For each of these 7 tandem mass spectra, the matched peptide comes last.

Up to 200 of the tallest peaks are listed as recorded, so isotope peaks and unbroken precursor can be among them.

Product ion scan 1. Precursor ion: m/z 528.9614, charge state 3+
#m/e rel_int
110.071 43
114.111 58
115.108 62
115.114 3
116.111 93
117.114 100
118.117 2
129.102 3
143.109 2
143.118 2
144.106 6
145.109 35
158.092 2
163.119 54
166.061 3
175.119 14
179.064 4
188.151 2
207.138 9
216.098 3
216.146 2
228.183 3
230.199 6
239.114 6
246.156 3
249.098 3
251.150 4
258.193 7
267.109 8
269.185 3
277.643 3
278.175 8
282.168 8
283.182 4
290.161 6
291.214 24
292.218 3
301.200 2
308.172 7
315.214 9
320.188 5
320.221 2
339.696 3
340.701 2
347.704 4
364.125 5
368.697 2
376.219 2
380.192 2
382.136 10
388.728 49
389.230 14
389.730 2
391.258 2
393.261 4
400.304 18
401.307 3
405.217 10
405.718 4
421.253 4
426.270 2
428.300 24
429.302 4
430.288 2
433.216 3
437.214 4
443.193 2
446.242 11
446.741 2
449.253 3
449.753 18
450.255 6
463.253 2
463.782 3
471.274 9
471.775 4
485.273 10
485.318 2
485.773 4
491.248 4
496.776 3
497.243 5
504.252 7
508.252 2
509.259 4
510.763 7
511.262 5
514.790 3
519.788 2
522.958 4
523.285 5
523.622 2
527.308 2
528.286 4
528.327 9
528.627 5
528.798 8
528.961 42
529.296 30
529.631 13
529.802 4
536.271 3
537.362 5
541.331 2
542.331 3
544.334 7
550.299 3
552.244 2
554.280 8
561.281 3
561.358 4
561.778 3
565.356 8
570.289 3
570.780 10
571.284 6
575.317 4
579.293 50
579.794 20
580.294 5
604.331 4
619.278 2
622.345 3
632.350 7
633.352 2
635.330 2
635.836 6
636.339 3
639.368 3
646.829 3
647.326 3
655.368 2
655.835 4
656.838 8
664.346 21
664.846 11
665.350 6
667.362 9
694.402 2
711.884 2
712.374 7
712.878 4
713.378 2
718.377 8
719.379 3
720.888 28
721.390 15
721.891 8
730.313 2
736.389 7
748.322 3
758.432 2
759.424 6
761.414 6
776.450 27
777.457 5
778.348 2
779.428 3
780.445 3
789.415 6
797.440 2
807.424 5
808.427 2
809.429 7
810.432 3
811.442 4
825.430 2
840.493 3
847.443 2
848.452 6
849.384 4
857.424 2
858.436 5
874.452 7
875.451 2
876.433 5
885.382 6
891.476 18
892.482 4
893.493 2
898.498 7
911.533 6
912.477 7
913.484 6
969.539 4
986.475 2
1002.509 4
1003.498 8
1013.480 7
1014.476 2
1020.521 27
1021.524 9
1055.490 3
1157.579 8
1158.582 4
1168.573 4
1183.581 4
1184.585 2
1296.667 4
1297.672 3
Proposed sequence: [+144.1021]-LGIHEDSQNRK[+144.1021]
Probability correct: 99%
Bonds covered: 8 of 10
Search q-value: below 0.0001
Peak annotations: 110.07 -> imm. H; 114.11 -> reporter; 115.11 -> reporter; 115.11 -> reporter; 116.11 -> reporter; 117.11 -> reporter; 118.12 -> reporter M+1; 145.11 -> tag ion; 216.10 -> internal SQ; 230.20 -> a1; 239.11 -> internal HE-28; 249.10 -> internal HE-18; 251.15 -> internal IH; 258.19 -> b1; 267.11 -> internal HE; 283.18 -> b4(2+); 291.21 -> y1; 292.22 -> y1 M+1; 308.17 -> internal GIH; 315.21 -> b2; 347.70 -> b5(2+); 364.13 -> internal HED-18; 380.19 -> internal IHE; 382.14 -> internal HED; 388.73 -> y5(2+); 389.23 -> y5(2+) M+1; 389.73 -> y5(2+) M+2; 400.30 -> a3; 401.31 -> a3 M+1; 405.22 -> b6(2+); 405.72 -> b6(2+) M+1; 428.30 -> b3; 429.30 -> y2-18; 430.29 -> y2-17; 437.21 -> internal GIHE; 446.24 -> y6(2+); 446.74 -> y6(2+) M+1; 504.25 -> b8-17(2+); 510.76 -> y7(2+); 511.26 -> y7(2+) M+1; 522.96 -> p-18(3+); 523.29 -> p-17(3+); 523.62 -> p-17(3+) M+1; 528.96 -> p(3+); 529.30 -> p(3+) M+1; 529.63 -> p(3+) M+2; 537.36 -> a4; 544.33 -> y3-17; 561.36 -> y3; 565.36 -> b4; 570.29 -> y8-18(2+); 570.78 -> y8-17(2+); 571.28 -> y8-17(2+) M+1; 579.29 -> y8(2+); 579.79 -> y8(2+) M+1; 580.29 -> y8(2+) M+2; 635.84 -> y9(2+); 636.34 -> y9(2+) M+1; 655.84 -> y10-17(2+); 664.35 -> y10(2+); 664.85 -> y10(2+) M+1; 665.35 -> y10(2+) M+2; 694.40 -> b5; 758.43 -> y5-18; 759.42 -> y5-17; 776.45 -> y5; 777.46 -> y5 M+1; 809.43 -> b6; 810.43 -> b6 M+1; 874.45 -> y6-17; 875.45 -> y6-17 M+1; 891.48 -> y6; 892.48 -> y6 M+1; 893.49 -> y6 M+2; 1002.51 -> y7-18; 1003.50 -> y7-17; 1020.52 -> y7; 1021.52 -> y7 M+1; 1157.58 -> y8; 1158.58 -> y8 M+1

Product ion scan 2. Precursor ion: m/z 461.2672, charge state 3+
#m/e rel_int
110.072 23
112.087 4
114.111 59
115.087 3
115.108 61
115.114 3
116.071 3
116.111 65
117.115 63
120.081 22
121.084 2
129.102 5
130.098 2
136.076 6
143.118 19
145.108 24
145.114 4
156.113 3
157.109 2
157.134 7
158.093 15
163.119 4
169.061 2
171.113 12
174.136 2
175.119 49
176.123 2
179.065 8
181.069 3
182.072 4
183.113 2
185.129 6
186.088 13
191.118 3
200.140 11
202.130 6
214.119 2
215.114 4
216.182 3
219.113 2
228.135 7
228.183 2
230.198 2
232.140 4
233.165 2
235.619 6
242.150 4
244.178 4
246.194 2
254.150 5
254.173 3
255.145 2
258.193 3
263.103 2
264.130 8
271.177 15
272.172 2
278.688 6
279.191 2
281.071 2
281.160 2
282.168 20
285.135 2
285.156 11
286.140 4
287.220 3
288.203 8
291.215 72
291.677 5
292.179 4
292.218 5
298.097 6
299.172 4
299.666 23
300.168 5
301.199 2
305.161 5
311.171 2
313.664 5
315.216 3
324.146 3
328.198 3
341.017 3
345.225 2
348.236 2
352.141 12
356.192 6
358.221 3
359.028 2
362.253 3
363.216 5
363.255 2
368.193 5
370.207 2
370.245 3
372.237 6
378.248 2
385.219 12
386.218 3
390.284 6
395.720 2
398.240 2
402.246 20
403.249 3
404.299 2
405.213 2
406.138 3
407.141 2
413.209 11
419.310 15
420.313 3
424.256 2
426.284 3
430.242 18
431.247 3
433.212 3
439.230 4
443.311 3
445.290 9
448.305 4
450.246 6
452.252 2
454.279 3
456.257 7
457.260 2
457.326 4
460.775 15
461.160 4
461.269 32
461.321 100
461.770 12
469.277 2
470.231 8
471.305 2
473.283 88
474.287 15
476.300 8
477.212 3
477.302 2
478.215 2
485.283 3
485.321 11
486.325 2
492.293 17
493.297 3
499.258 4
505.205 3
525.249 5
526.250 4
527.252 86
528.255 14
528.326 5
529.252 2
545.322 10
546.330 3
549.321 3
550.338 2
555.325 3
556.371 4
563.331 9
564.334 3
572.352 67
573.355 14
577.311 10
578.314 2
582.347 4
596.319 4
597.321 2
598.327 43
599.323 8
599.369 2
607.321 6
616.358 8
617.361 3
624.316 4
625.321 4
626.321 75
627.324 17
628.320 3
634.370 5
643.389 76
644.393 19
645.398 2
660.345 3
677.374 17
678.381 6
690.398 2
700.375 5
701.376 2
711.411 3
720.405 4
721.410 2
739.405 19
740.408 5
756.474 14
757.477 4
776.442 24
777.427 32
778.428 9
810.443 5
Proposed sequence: [+144.1021]-HMGGVLAVANIR
Probability correct: 99%
Bonds covered: 11 of 11
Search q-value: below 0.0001
Peak annotations: 110.07 -> imm. H; 112.09 -> imm. R-17; 114.11 -> reporter; 115.11 -> reporter; 115.11 -> reporter; 116.11 -> reporter; 117.12 -> reporter; 143.12 -> internal AV-28; 145.11 -> tag ion; 157.11 -> y1-18; 157.13 -> internal LA-28; 158.09 -> y1-17; 171.11 -> internal AV; 175.12 -> y1; 176.12 -> y1 M+1; 185.13 -> internal LA; 186.09 -> internal AN; 200.14 -> internal NI-28; 214.12 -> internal GGV; 228.14 -> internal NI; 235.62 -> b3(2+); 242.15 -> internal AVA; 254.17 -> a1; 264.13 -> b4(2+); 271.18 -> y2-17; 282.17 -> b1; 285.16 -> internal VAN; 288.20 -> y2; 299.17 -> internal ANI; 313.66 -> b5(2+); 356.19 -> internal AVAN; 370.21 -> b6(2+); 398.24 -> internal VANI; 402.25 -> y3; 403.25 -> y3 M+1; 413.21 -> b2; 456.26 -> y4-17; 457.26 -> y4-17 M+1; 461.27 -> p(3+); 470.23 -> b3; 473.28 -> y4; 474.29 -> y4 M+1; 499.26 -> a4; 527.25 -> b4; 528.26 -> b4 M+1; 555.33 -> y5-17; 572.35 -> y5; 573.36 -> y5 M+1; 598.33 -> a5; 626.32 -> b5; 627.32 -> b5 M+1; 643.39 -> y6; 644.39 -> y6 M+1; 645.40 -> y6 M+2; 711.41 -> a6; 739.41 -> b6; 740.41 -> b6 M+1; 756.47 -> y7; 757.48 -> y7 M+1; 810.44 -> b7

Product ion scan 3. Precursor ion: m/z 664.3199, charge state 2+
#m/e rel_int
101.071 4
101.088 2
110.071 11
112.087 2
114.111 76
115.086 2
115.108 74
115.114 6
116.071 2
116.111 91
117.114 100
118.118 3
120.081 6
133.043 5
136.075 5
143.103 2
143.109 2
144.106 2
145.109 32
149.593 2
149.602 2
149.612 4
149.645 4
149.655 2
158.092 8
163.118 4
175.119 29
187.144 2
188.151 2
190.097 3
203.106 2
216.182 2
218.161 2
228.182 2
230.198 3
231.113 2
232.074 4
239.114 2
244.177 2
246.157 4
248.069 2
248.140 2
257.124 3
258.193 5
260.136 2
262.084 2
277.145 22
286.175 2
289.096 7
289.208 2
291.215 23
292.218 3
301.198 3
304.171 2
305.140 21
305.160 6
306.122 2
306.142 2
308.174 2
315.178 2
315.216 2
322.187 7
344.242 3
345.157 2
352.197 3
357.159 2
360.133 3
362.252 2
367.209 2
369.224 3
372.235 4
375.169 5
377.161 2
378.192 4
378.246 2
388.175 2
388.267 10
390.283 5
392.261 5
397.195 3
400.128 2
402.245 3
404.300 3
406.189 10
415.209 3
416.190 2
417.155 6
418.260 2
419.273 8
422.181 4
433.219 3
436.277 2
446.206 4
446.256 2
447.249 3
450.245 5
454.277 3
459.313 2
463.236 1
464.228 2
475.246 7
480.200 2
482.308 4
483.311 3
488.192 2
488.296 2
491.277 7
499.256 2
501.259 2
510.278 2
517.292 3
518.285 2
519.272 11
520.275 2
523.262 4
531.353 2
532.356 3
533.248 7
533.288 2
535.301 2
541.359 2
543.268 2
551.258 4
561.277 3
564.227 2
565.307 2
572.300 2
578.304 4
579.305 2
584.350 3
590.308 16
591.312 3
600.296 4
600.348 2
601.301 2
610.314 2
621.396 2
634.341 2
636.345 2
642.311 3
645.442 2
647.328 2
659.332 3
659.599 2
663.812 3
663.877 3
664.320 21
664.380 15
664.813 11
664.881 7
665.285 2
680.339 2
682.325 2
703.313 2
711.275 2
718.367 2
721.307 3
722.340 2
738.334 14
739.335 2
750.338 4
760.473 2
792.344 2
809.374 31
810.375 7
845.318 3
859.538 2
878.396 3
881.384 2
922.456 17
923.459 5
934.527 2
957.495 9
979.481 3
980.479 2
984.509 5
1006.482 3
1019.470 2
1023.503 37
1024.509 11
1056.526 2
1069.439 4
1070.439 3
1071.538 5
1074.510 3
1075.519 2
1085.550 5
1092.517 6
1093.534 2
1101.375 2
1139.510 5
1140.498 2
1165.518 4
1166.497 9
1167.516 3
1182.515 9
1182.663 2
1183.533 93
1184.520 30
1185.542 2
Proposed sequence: [+144.1021]-C[+57.0215]TLAC[+57.0215]QQFR
Probability correct: 99%
Bonds covered: 8 of 8
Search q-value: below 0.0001
Peak annotations: 101.07 -> imm. Q; 112.09 -> imm. R-17; 114.11 -> reporter; 115.11 -> reporter; 115.11 -> reporter; 116.11 -> reporter; 117.11 -> reporter; 118.12 -> reporter M+1; 120.08 -> imm. F; 133.04 -> imm. C(cam); 145.11 -> tag ion; 158.09 -> y1-17; 175.12 -> y1; 277.15 -> a1; 286.18 -> internal TLA; 305.14 -> b1; 305.16 -> y2-17; 306.14 -> b1 M+1; 322.19 -> y2; 345.16 -> internal LAC[+57.0215]; 360.13 -> internal AC[+57.0215]Q; 378.19 -> a2; 388.18 -> b2-18; 406.19 -> b2; 417.16 -> internal C[+57.0215]QQ; 433.22 -> y3-17; 446.21 -> internal TLAC[+57.0215]; 450.25 -> y3; 488.19 -> internal AC[+57.0215]QQ; 491.28 -> a3; 501.26 -> b3-18; 519.27 -> b3; 520.28 -> b3 M+1; 561.28 -> y4-17; 564.23 -> internal C[+57.0215]QQF; 572.30 -> b4-18; 578.30 -> y4; 579.31 -> y4 M+1; 590.31 -> b4; 591.31 -> b4 M+1; 664.32 -> p(2+); 721.31 -> y5-17; 722.34 -> a5; 738.33 -> y5; 739.34 -> y5 M+1; 750.34 -> b5; 792.34 -> y6-17; 809.37 -> y6; 810.38 -> y6 M+1; 878.40 -> b6; 922.46 -> y7; 923.46 -> y7 M+1; 1006.48 -> y8-17; 1023.50 -> y8; 1024.51 -> y8 M+1

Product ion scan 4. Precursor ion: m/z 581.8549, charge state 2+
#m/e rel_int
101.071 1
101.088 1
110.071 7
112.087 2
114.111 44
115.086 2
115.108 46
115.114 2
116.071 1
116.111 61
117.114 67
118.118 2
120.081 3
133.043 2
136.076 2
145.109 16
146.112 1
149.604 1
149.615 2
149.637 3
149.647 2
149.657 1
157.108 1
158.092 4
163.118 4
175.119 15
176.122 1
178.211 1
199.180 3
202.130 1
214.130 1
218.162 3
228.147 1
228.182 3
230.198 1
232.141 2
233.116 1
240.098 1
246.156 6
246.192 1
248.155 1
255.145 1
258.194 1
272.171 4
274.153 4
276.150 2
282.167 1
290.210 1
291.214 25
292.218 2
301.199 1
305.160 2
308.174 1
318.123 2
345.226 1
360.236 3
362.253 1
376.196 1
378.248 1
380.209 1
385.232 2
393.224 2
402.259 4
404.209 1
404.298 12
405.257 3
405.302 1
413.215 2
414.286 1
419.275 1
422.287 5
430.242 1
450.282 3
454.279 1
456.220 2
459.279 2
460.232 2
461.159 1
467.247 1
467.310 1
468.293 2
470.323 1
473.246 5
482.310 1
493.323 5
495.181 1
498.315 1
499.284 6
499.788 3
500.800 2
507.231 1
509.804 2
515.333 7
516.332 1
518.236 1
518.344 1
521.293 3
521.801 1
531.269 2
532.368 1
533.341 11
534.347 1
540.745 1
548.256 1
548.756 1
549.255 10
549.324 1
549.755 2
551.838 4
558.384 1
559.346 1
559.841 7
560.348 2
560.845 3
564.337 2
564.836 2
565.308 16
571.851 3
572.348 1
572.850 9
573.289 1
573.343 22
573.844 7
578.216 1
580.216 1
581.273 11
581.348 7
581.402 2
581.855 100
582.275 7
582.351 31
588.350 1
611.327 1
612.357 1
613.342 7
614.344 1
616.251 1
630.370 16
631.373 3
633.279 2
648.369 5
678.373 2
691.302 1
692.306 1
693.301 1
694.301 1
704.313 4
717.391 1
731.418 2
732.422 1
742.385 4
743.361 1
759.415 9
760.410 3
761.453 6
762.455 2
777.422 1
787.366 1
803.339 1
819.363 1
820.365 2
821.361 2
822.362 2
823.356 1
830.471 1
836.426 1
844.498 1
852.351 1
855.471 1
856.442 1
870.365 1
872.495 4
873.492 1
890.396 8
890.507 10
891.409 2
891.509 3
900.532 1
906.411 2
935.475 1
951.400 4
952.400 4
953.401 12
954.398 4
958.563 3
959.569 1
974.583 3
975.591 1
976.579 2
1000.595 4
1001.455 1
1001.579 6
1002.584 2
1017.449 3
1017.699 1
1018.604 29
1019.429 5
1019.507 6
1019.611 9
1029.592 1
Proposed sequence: [+144.1021]-TRLDELK[+144.1021]
Probability correct: 90%
Also possible: [+144.1021]-TRVEELK[+144.1021] (prob. 5%)
Bonds covered: 6 of 6
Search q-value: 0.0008
Peak annotations (first sequence): 112.09 -> imm. R-17; 114.11 -> reporter; 115.11 -> reporter; 115.11 -> reporter; 116.11 -> reporter; 117.11 -> reporter; 118.12 -> reporter M+1; 145.11 -> tag ion; 146.11 -> tag ion M+1; 218.16 -> a1; 246.16 -> b1; 291.21 -> y1; 292.22 -> y1 M+1; 380.21 -> b5(2+); 385.23 -> b2-17; 402.26 -> b2; 404.30 -> y2; 405.30 -> y2 M+1; 450.28 -> y6-18(2+); 459.28 -> y6(2+); 498.32 -> b3-17; 515.33 -> y3-18; 516.33 -> y3-18 M+1; 533.34 -> y3; 534.35 -> y3 M+1; 572.85 -> p-18(2+); 573.34 -> p-17(2+); 573.84 -> p-17(2+) M+1; 581.86 -> p(2+); 582.35 -> p(2+) M+1; 612.36 -> b4-18; 613.34 -> b4-17; 614.34 -> b4-17 M+1; 630.37 -> b4; 631.37 -> b4 M+1; 648.37 -> y4; 731.42 -> a5; 732.42 -> a5 M+1; 742.39 -> b5-17; 759.42 -> b5; 761.45 -> y5; 762.46 -> y5 M+1; 844.50 -> a6; 855.47 -> b6-17; 872.50 -> b6; 873.49 -> b6 M+1; 900.53 -> y6-17

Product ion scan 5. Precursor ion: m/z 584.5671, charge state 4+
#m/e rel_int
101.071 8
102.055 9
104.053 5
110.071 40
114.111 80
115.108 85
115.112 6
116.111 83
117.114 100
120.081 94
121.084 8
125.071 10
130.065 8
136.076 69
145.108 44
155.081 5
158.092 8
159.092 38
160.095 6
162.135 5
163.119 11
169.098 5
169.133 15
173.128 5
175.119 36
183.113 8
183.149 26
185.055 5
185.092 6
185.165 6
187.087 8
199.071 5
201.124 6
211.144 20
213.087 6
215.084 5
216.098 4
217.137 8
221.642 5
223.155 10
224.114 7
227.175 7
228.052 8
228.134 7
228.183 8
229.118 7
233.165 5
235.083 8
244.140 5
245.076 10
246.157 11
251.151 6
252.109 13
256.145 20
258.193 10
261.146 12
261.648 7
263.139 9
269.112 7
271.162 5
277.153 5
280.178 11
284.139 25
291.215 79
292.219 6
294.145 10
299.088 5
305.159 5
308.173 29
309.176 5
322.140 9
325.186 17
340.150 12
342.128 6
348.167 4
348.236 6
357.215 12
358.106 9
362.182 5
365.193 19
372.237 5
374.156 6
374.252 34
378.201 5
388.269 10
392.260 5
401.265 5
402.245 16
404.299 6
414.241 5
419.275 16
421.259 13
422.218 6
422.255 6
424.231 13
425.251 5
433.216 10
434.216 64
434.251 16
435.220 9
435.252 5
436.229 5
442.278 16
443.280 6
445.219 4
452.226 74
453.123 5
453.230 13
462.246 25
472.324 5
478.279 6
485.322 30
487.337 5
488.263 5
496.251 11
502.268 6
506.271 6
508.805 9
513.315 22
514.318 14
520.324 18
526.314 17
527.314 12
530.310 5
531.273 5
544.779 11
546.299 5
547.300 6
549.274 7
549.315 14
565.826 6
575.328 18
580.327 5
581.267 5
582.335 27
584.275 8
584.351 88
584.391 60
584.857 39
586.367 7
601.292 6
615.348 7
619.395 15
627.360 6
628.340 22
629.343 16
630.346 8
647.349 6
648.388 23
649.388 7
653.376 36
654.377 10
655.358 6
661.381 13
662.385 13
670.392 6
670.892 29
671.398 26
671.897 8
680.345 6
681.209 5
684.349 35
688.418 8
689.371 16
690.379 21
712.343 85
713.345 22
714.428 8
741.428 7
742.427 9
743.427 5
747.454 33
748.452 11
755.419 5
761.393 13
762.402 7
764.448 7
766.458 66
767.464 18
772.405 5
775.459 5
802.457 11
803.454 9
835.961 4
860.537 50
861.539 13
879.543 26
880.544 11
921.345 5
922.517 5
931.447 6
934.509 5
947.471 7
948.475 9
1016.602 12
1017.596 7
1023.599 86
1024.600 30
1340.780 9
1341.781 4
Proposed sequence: [+144.1021]-YGSPYPWPLNHILAYQK[+144.1021]
Probability correct: 99%
Bonds covered: 14 of 16
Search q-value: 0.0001
Peak annotations: 101.07 -> imm. Q; 110.07 -> imm. H; 114.11 -> reporter; 115.11 -> reporter; 115.11 -> reporter; 116.11 -> reporter; 117.11 -> reporter; 136.08 -> imm. Y; 145.11 -> tag ion; 159.09 -> imm. W; 160.10 -> imm. W M+1; 280.18 -> a1; 291.22 -> y1; 292.22 -> y1 M+1; 308.17 -> b1; 309.18 -> b1 M+1; 325.19 -> internal PLN; 365.19 -> b2; 401.27 -> y2-18; 402.25 -> y2-17; 419.28 -> y2; 424.23 -> a3; 434.22 -> b3-18; 435.22 -> b3-18 M+1; 452.23 -> b3; 453.23 -> b3 M+1; 462.25 -> internal PLNH; 478.28 -> internal LNHI; 508.81 -> y7(2+); 531.27 -> b4-18; 549.27 -> b4; 565.83 -> y8(2+); 575.33 -> internal PLNHI; 582.34 -> y3; 653.38 -> y4; 654.38 -> y4 M+1; 670.89 -> y10(2+); 671.40 -> y10(2+) M+1; 671.90 -> y10(2+) M+2; 684.35 -> a5; 688.42 -> internal PLNHIL; 712.34 -> b5; 713.35 -> b5 M+1; 755.42 -> y11-17(2+); 766.46 -> y5; 767.46 -> y5 M+1; 879.54 -> y6; 880.54 -> y6 M+1; 1016.60 -> y7; 1340.78 -> y10; 1341.78 -> y10 M+1

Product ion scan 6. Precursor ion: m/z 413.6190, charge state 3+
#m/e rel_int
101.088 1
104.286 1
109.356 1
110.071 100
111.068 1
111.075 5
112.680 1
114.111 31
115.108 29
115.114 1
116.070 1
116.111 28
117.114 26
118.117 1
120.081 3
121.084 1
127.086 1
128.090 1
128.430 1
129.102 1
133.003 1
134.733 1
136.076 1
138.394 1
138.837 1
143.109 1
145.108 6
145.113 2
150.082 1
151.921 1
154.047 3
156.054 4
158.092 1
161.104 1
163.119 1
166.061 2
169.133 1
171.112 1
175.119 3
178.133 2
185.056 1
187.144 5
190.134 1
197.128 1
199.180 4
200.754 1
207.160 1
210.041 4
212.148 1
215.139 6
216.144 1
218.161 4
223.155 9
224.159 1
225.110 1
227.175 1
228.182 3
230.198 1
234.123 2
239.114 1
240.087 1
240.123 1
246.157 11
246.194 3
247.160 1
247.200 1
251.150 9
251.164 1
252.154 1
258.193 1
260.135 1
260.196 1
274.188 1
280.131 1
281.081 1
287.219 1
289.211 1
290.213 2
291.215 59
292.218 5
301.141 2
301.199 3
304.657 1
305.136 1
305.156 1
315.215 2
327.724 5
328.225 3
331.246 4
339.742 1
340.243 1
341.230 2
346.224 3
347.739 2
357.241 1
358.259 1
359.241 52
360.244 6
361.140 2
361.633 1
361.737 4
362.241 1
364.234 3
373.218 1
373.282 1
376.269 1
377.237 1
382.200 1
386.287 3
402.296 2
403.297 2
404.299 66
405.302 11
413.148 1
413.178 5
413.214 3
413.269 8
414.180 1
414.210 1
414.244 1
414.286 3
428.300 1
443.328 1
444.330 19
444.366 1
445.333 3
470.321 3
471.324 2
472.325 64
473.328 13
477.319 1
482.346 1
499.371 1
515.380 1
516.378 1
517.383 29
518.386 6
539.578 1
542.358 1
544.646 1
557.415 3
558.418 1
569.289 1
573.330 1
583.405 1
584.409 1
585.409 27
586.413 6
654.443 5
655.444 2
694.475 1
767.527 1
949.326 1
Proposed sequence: [+144.1021]-TLILHLLK[+144.1021]
Probability correct: 99%
Bonds covered: 7 of 7
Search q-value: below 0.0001
Peak annotations: 110.07 -> imm. H; 111.08 -> imm. H M+1; 114.11 -> reporter; 115.11 -> reporter; 115.11 -> reporter; 116.11 -> reporter; 117.11 -> reporter; 118.12 -> reporter M+1; 145.11 -> tag ion; 199.18 -> internal LI-28; 218.16 -> a1; 223.16 -> internal LH-28; 224.16 -> internal LH-28 M+1; 227.18 -> internal LI; 246.16 -> b1; 247.16 -> b1 M+1; 251.15 -> internal LH; 252.15 -> internal LH M+1; 274.19 -> y1-17; 291.22 -> y1; 292.22 -> y1 M+1; 327.72 -> y4(2+); 328.23 -> y4(2+) M+1; 331.25 -> a2; 341.23 -> b2-18; 359.24 -> b2; 360.24 -> b2 M+1; 361.74 -> b5(2+); 362.24 -> b5(2+) M+1; 364.23 -> internal ILH; 386.29 -> y2-18; 404.30 -> y2; 405.30 -> y2 M+1; 444.33 -> a3; 445.33 -> a3 M+1; 472.33 -> b3; 473.33 -> b3 M+1; 477.32 -> internal LILH; 499.37 -> y3-18; 517.38 -> y3; 518.39 -> y3 M+1; 557.42 -> a4; 558.42 -> a4 M+1; 585.41 -> b4; 586.41 -> b4 M+1; 654.44 -> y4; 655.44 -> y4 M+1; 767.53 -> y5

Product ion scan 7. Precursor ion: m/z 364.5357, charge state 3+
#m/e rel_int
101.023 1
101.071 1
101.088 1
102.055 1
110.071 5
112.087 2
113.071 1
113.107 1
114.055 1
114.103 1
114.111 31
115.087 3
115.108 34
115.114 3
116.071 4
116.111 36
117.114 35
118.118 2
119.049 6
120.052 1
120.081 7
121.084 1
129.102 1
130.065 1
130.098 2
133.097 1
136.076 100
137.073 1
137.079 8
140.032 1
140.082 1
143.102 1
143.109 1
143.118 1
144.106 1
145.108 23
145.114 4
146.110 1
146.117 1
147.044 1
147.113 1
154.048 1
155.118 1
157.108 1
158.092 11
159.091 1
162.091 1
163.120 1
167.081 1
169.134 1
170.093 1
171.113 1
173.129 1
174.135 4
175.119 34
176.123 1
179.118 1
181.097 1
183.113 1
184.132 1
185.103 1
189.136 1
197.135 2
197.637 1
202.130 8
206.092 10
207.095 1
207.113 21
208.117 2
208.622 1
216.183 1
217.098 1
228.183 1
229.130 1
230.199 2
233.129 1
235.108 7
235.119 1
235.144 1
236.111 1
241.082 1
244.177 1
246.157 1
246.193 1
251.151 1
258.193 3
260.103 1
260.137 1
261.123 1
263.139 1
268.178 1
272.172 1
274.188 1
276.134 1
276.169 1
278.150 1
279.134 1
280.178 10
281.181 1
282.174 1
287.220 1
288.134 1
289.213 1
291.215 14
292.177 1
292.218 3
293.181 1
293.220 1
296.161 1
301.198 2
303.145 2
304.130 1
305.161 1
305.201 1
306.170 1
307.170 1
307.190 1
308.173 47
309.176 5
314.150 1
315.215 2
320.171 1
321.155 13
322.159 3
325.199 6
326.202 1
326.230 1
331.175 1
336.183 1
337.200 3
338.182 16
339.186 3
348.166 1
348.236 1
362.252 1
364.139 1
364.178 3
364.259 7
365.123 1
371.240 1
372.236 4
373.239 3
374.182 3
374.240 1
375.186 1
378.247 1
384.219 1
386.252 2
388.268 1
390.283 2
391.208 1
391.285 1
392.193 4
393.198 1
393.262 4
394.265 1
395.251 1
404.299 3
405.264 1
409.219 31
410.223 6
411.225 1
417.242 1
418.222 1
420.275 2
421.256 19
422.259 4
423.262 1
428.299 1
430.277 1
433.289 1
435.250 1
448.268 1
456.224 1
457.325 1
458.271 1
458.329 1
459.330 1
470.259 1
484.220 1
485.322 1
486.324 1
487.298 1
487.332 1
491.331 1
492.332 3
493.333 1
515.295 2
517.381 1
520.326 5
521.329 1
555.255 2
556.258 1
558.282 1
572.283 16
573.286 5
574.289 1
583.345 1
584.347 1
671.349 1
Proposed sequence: [+144.1021]-YIVYAYR
Probability correct: 90%
Bonds covered: 6 of 6
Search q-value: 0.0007
Peak annotations: 112.09 -> imm. R-17; 114.10 -> reporter; 114.11 -> reporter; 115.11 -> reporter; 115.11 -> reporter; 116.11 -> reporter; 117.11 -> reporter; 118.12 -> reporter M+1; 136.08 -> imm. Y; 137.08 -> imm. Y M+1; 145.11 -> tag ion; 146.11 -> tag ion M+1; 157.11 -> y1-18; 158.09 -> y1-17; 175.12 -> y1; 176.12 -> y1 M+1; 207.11 -> internal YA-28; 208.12 -> internal YA-28 M+1; 235.11 -> internal YA; 235.14 -> internal VY-28; 236.11 -> internal YA M+1; 263.14 -> internal VY; 280.18 -> a1; 281.18 -> a1 M+1; 308.17 -> b1; 309.18 -> b1 M+1; 320.17 -> y2-18; 321.16 -> y2-17; 322.16 -> y2-17 M+1; 336.18 -> y5(2+); 338.18 -> y2; 339.19 -> y2 M+1; 391.21 -> y3-18; 392.19 -> y3-17; 393.20 -> y3-17 M+1; 393.26 -> a2; 394.27 -> a2 M+1; 409.22 -> y3; 410.22 -> y3 M+1; 411.23 -> y3 M+2; 421.26 -> b2; 422.26 -> b2 M+1; 423.26 -> b2 M+2; 492.33 -> a3; 493.33 -> a3 M+1; 520.33 -> b3; 521.33 -> b3 M+1; 555.26 -> y4-17; 556.26 -> y4-17 M+1; 572.28 -> y4; 573.29 -> y4 M+1; 574.29 -> y4 M+2; 671.35 -> y5

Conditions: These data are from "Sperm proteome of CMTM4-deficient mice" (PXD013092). Sample source (organism): Mus musculus. The sample: material: sperm; itraq mix: Cmtm4 knockout and wild type. enzyme=trypsin. MS instrument: Q Exactive.